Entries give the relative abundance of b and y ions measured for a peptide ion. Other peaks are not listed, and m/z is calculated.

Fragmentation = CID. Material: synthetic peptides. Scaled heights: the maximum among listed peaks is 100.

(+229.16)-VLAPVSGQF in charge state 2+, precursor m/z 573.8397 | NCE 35
mz 294.14 abund 5 = y2+; mz 329.24 abund 2 = b1+; mz 351.17 abund 5 = y3+; mz 438.20 abund 25 = y4+;
mz 442.32 abund 23 = b2+; mz 513.36 abund 52 = b3+; mz 634.32 abund 25 = y6+; mz 705.36 abund 5 = y7+;
mz 709.48 abund 100 = b5+; mz 796.51 abund 30 = b6+; mz 853.53 abund 11 = b7+; mz 981.59 abund 5 = b8+

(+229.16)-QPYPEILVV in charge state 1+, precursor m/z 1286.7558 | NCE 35
mz 358.23 abund 2 = b1+; mz 455.28 abund 2 = b2+; mz 572.37 abund 2 = y5+; mz 618.34 abund 28 = b3+;
mz 669.42 abund 7 = y6+; mz 715.40 abund 1 = b4+; mz 844.44 abund 33 = b5+; mz 929.53 abund 35 = y8+;
mz 957.52 abund 51 = b6+; mz 1070.61 abund 72 = b7+; mz 1169.68 abund 100 = b8+

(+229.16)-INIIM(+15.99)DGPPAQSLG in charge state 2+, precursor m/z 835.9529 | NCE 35
mz 343.25 abund 10 = b1+; mz 404.21 abund 9 = y4+; mz 457.30 abund 6 = b2+; mz 570.38 abund 26 = b3+;
mz 572.30 abund 5 = y6+; mz 669.36 abund 50 = y7+; mz 683.47 abund 74 = b4+; mz 726.38 abund 21 = y8+;
mz 945.53 abund 37 = b6+; mz 988.44 abund 40 = y10+; mz 1002.55 abund 100 = b7+; mz 1099.60 abund 10 = b8+;
mz 1101.52 abund 15 = y11+; mz 1214.61 abund 3 = y12+; mz 1267.69 abund 40 = b10+; mz 1328.65 abund 9 = y13+;
mz 1395.75 abund 8 = b11+

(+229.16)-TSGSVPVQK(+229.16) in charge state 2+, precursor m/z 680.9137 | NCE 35
mz 331.22 abund 8 = b1+; mz 376.28 abund 18 = y1+; mz 400.27 abund 1 = y5++; mz 418.25 abund 5 = b2+;
mz 475.27 abund 5 = b3+; mz 504.33 abund 17 = y2+; mz 515.81 abund 2 = y8++; mz 562.30 abund 33 = b4+;
mz 603.40 abund 10 = y3+; mz 661.37 abund 59 = b5+; mz 700.46 abund 100 = y4+; mz 758.42 abund 2 = b6+;
mz 799.52 abund 9 = y5+; mz 857.49 abund 10 = b7+; mz 886.56 abund 4 = y6+; mz 943.58 abund 10 = y7+;
mz 985.55 abund 9 = b8+; mz 1030.61 abund 15 = y8+

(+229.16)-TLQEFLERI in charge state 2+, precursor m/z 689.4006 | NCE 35
mz 288.20 abund 25 = y2+; mz 331.22 abund 22 = b1+; mz 417.25 abund 8 = y3+; mz 444.30 abund 22 = b2+;
mz 530.33 abund 8 = y4+; mz 572.36 abund 39 = b3+; mz 623.85 abund 65 = b8++; mz 677.40 abund 45 = y5+;
mz 701.40 abund 100 = b4+; mz 806.44 abund 18 = y6+; mz 848.47 abund 69 = b5+; mz 934.50 abund 35 = y7+;
mz 961.56 abund 53 = b6+; mz 1047.58 abund 35 = y8+; mz 1090.60 abund 75 = b7+

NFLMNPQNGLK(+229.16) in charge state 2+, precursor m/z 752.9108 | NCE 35
mz 262.12 abund 5 = b2+; mz 375.20 abund 40 = b3+; mz 376.28 abund 47 = y1+; mz 394.75 abund 3 = y5++;
mz 443.27 abund 14 = y6++; mz 489.36 abund 18 = y2+; mz 500.29 abund 9 = y7++; mz 506.24 abund 13 = b4+;
mz 546.38 abund 25 = y3+; mz 565.81 abund 7 = y8++; mz 620.29 abund 31 = b5+; mz 622.36 abund 26 = y9++;
mz 660.42 abund 20 = y4+; mz 695.89 abund 24 = y10++; mz 717.34 abund 32 = b6+; mz 788.48 abund 7 = y5+;
mz 845.40 abund 10 = b7+; mz 885.54 abund 100 = y6+; mz 959.44 abund 9 = b8+; mz 999.58 abund 43 = y7+;
mz 1016.46 abund 6 = b9+; mz 1129.55 abund 12 = b10+; mz 1130.62 abund 24 = y8+; mz 1243.70 abund 2 = y9+

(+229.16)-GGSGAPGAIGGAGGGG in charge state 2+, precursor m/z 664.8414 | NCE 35
mz 247.10 abund 11 = y4+; mz 318.14 abund 4 = y5+; mz 375.16 abund 10 = y6+; mz 432.18 abund 69 = y7+;
mz 545.27 abund 34 = y8+; mz 559.30 abund 11 = b5+; mz 616.30 abund 5 = y9+; mz 713.38 abund 4 = b7+;
mz 770.38 abund 13 = y11+; mz 784.42 abund 35 = b8+; mz 897.50 abund 100 = b9+; mz 898.44 abund 43 = y13+;
mz 954.52 abund 20 = b10+; mz 1011.54 abund 7 = b11+; mz 1082.58 abund 28 = b12+; mz 1139.60 abund 2 = b13+

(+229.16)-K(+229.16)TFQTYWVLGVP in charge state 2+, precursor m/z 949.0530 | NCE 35
mz 614.36 abund 2 = b6++; mz 707.40 abund 6 = b7++; mz 756.93 abund 19 = b8++; mz 813.48 abund 14 = b9++;
mz 833.46 abund 1 = y7+; mz 835.54 abund 1 = b3+; mz 841.99 abund 42 = b10++; mz 891.52 abund 100 = b11++

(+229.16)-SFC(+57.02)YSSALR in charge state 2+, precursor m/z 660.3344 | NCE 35
mz 288.20 abund 6 = y2+; mz 317.20 abund 26 = b1+; mz 348.69 abund 11 = y6++; mz 359.24 abund 15 = y3+;
mz 428.70 abund 10 = y7++; mz 446.27 abund 17 = y4+; mz 464.27 abund 27 = b2+; mz 502.24 abund 4 = y8++;
mz 533.30 abund 42 = y5+; mz 624.30 abund 78 = b3+; mz 696.37 abund 35 = y6+; mz 787.36 abund 42 = b4+;
mz 856.40 abund 52 = y7+; mz 874.40 abund 35 = b5+; mz 961.43 abund 46 = b6+; mz 1003.47 abund 58 = y8+;
mz 1032.47 abund 100 = b7+; mz 1145.55 abund 76 = b8+

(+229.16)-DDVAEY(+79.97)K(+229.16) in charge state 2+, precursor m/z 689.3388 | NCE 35
mz 345.20 abund 25 = b1+; mz 376.28 abund 18 = y1+; mz 410.20 abund 1 = y4++; mz 460.22 abund 100 = b2+;
mz 517.24 abund 2 = y6++; mz 559.29 abund 43 = b3+; mz 619.31 abund 44 = y2+; mz 630.33 abund 29 = b4+;
mz 748.35 abund 6 = y3+; mz 759.37 abund 22 = b5+; mz 819.39 abund 71 = y4+; mz 918.45 abund 71 = y5+;
mz 1002.40 abund 11 = b6+; mz 1033.48 abund 21 = y6+

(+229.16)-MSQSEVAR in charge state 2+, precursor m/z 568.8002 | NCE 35
mz 175.12 abund 20 = y1+; mz 246.16 abund 3 = y2+; mz 345.22 abund 50 = y3+; mz 361.21 abund 23 = b1+;
mz 388.70 abund 2 = y7++; mz 448.24 abund 12 = b2+; mz 474.27 abund 7 = y4+; mz 561.30 abund 65 = y5+;
mz 576.30 abund 14 = b3+; mz 663.33 abund 12 = b4+; mz 689.36 abund 12 = y6+; mz 776.39 abund 44 = y7+;
mz 792.38 abund 100 = b5+; mz 891.44 abund 50 = b6+; mz 962.48 abund 54 = b7+

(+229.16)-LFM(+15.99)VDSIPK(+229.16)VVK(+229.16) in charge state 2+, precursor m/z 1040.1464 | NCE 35
mz 343.25 abund 12 = b1+; mz 376.28 abund 19 = y1+; mz 475.34 abund 14 = y2+; mz 490.32 abund 19 = b2+;
mz 571.41 abund 2 = y6++; mz 574.41 abund 11 = y3+; mz 614.92 abund 43 = y7++; mz 637.36 abund 10 = b3+;
mz 672.44 abund 14 = y8++; mz 721.97 abund 9 = y9++; mz 736.43 abund 7 = b4+; mz 753.44 abund 6 = b9++;
mz 795.49 abund 2 = y10++; mz 802.98 abund 10 = b10++; mz 851.45 abund 50 = b5+; mz 852.51 abund 37 = b11++;
mz 869.02 abund 5 = y11++; mz 931.67 abund 14 = y4+; mz 938.49 abund 18 = b6+; mz 1028.72 abund 90 = y5+;
mz 1051.57 abund 18 = b7+; mz 1141.81 abund 12 = y6+; mz 1228.84 abund 100 = y7+; mz 1343.87 abund 26 = y8+;
mz 1442.93 abund 14 = y9+; mz 1505.88 abund 3 = b9+; mz 1589.97 abund 4 = y10+; mz 1604.95 abund 5 = b10+;
mz 1704.02 abund 7 = b11+; mz 1737.04 abund 5 = y11+